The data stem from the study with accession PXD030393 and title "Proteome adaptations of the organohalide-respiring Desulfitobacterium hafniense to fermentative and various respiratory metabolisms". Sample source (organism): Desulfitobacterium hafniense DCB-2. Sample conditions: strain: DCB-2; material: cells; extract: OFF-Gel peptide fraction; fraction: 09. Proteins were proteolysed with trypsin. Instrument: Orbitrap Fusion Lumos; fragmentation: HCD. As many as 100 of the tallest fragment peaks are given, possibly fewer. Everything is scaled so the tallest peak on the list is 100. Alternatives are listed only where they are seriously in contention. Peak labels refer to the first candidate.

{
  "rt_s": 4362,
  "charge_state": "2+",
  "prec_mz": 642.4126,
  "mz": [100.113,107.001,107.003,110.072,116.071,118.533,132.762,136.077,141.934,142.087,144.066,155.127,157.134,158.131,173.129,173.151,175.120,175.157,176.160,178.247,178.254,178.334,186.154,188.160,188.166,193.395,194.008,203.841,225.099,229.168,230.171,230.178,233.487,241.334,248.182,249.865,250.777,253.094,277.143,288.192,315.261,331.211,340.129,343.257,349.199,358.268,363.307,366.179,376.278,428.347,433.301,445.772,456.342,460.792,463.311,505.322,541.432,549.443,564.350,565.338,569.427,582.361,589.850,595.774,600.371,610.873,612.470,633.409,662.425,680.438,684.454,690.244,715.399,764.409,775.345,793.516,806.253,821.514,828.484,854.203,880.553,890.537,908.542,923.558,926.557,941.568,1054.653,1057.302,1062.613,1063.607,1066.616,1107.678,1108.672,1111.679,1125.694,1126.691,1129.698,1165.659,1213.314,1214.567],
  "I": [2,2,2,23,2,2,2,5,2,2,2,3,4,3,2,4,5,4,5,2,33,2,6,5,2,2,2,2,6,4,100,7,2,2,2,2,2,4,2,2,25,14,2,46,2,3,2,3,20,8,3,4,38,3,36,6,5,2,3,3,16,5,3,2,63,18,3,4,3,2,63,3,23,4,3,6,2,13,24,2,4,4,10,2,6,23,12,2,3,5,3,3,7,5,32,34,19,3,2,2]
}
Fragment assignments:
376.278 y1
463.311 y2
600.371 y3
715.399 y4
828.484 y5
941.568 y6
343.257 b1
456.342 b2
569.427 b3
684.454 b4
821.514 b5
908.542 b6
358.268 y1-H2O
582.361 y3-H2O
349.199 y4-H2O++
923.558 y6-H2O
890.537 b6-H2O
445.772 b6-H2O++
315.261 a1
428.347 a2
541.432 a3
793.516 a5
880.553 a6
633.409 p-H2O++
225.099 int. HS
253.094 int. DH
340.129 int. DHS
366.179 int. IDH
110.072 Imm-H
230.171 whole tag
Likeliest peptide: [TMT6plex]-LLIDHSK[TMT6plex] (0.99)
Mods: a TMT 6/10/11-plex tag on the N-terminus and a TMT 6/10/11-plex tag on K7; Theoretical neutral mass: 1282.8015 Da; Mass error: +7.1 ppm; Cleavages seen: 6 of 6; Source protein: Transcriptional regulator, XRE family (Dhaf_1034, B8FZM0); Protein positions: 92-98; Organism: Desulfitobacterium hafniense; Precursor neutral mass: 1282.811 Da; Order not shown by the fragments: none